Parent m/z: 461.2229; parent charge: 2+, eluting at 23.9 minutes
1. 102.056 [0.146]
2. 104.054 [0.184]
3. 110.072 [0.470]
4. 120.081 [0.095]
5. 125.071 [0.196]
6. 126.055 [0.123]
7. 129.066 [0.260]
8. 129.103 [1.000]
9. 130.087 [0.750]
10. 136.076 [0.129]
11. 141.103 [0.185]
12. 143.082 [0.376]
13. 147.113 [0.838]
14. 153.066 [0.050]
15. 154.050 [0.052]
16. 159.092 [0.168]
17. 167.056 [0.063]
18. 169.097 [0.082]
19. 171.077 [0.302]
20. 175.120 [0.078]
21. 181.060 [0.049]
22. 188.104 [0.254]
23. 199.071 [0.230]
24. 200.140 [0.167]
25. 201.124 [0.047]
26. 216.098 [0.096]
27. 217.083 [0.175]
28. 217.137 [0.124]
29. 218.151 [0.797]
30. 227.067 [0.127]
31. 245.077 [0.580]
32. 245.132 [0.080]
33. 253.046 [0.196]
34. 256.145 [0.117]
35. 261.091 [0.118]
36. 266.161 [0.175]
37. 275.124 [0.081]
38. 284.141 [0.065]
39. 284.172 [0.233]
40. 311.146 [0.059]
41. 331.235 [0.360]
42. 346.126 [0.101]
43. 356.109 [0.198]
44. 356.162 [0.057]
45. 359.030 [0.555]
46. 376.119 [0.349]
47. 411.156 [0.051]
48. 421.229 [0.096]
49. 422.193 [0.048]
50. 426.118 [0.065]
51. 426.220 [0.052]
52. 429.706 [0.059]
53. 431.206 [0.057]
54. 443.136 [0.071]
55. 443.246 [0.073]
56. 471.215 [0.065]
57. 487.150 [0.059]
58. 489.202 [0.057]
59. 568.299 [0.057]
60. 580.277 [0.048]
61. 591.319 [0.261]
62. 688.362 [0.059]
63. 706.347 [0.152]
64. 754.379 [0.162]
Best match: NTDEMLAK
Match confidence: high, 99%
PTMs: none | Formula: C37H64N10O15S | Precursor mass error: +4.2 ppm | Share of listed intensity explained: 47% | Backbone bonds with an ion: 5 of 7 | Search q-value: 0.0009 | Measured neutral mass: 920.431 Da | Residues the ladder does not order: N1-T2, E4-M5
Peak assignments:
ion	m/z
y1+	147.113
y2+	218.151
y3+	331.235
y5+	591.319
y6+	706.347
b2+	216.098
y1-H2O+	129.103
y1-NH3+	130.087
y2-H2O+	200.140
y2-NH3+	201.124
b2-NH3+	199.071
a2+	188.104
internal TDE	346.126
internal DEM	376.119
internal DEML	489.202
Imm-E	102.056
Imm-M	104.054

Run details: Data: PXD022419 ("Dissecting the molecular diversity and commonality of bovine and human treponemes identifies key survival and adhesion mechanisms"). The peptides come from proteins digested with trypsin. The spectra were recorded on Q Exactive.